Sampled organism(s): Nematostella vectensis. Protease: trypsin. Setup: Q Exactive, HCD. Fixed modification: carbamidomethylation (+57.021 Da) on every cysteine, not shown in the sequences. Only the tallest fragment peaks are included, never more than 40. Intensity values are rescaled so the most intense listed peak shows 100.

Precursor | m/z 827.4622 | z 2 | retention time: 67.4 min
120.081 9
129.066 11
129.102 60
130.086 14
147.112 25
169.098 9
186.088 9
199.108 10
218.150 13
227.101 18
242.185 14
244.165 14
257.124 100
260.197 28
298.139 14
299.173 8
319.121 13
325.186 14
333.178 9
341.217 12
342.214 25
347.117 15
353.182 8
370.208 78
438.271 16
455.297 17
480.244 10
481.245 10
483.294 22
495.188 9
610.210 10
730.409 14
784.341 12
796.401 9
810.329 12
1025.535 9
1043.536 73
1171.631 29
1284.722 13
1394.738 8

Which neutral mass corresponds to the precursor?
1652.910 Da; that is (m/z − 1.00728) times 2.

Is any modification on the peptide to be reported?
None.

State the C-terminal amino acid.
It is lysine (K).

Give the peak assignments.
147.112 = y1 +K, 260.197 = y2 +L, 730.409 = y6, 1043.536 = y9 +PTD, 1171.631 = y10 +K, 1284.722 = y11 +I, 129.066 = b2 +AG, 257.124 = b3 +Q, 370.208 = b4 +L, 483.294 = b5 +I, 1394.738 = b13, 129.102 = y1-H2O, 130.086 = y1-NH3, 242.185 = y2-H2O, 1025.535 = y9-H2O, 353.182 = b4-NH3, 342.214 = a4, 455.297 = a5, 186.088 = internal GQ, 199.108 = internal PT, 299.173 = internal GQL

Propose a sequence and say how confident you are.
1. AGQLIKPTDINQDLK 0.99

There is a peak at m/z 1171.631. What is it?
The ion y10 gives the peak at m/z 1171.631; it corresponds to the last 10 residues (KPTDINQDLK), charge 1+.

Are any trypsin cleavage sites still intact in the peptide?
Missed cleavages: none.

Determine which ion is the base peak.
At m/z 257.124 the ion is b3, which denotes the first 3 residues (AGQ), charge 1+.